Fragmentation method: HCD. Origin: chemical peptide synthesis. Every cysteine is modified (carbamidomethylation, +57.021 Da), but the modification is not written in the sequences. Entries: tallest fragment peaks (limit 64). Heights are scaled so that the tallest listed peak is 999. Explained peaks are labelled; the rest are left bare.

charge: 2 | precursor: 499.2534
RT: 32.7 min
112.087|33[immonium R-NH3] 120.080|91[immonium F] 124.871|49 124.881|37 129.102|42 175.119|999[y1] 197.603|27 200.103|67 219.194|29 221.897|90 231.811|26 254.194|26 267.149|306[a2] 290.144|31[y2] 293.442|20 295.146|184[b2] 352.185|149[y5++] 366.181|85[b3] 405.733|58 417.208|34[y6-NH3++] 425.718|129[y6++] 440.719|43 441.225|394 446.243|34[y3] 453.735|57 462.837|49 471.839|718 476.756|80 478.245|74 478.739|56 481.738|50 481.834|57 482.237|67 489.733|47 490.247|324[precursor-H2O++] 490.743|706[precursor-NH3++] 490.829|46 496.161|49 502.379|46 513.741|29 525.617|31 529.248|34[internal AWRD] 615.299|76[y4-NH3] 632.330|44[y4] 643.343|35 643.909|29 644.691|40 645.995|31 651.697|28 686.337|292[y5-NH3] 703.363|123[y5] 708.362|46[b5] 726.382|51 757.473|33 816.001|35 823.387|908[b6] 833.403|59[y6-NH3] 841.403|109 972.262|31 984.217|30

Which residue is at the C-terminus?
R, arginine.

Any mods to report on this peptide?
No reportable modification.

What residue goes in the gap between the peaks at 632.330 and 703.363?
The gap comes to 71.033. The residue that fits is alanine (A), residue mass 71.037.

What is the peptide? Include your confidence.
FFAWRDR
Certainty: very strong
Other contenders: none

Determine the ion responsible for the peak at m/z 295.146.
The peak at m/z 295.146 is b2: the first 2 residues (FF), charge 1+.

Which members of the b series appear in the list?
b2, b3, b5 and b6.